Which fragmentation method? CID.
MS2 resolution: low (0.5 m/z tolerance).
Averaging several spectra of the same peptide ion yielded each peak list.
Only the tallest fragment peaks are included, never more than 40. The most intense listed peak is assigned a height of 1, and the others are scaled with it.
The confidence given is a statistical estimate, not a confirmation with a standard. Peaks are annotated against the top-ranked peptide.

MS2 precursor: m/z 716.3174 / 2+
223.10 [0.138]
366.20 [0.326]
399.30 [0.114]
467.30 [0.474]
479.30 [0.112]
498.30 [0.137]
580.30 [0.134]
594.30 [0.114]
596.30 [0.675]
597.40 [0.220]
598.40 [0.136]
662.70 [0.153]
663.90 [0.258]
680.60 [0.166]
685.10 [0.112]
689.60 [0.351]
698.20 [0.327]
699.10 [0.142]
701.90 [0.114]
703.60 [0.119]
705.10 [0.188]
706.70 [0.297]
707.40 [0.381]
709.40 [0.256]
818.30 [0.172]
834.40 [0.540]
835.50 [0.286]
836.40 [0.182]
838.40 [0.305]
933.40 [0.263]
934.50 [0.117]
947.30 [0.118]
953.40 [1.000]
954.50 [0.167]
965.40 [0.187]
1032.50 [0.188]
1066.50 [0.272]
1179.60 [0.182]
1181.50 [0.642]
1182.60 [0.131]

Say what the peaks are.
- 467.30: y3+ +YER
- 596.30: y4+ +E
- 709.40: y5+ +I
- 838.40: y6+ +E
- 953.40: y7+ +D
- 1066.50: y8+ +I
- 1181.50: y9+ +D
- 366.20: b3+ +SYD
- 479.30: b4+ +I
- 594.30: b5+ +D
- 836.40: b7+ +EI
- 965.40: b8+ +E
- 663.90: y10-H2O++
- 818.30: b7-H2O+
- 223.10: a2+
- 707.40: prec-H2O++
- 597.40: y4+ isotope
- 954.50: y7+ isotope
- 1182.60: y9+ isotope

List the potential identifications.
#1 SYDIDEIEYER (99%)

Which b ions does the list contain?
b3, b4, b5, b7 and b8.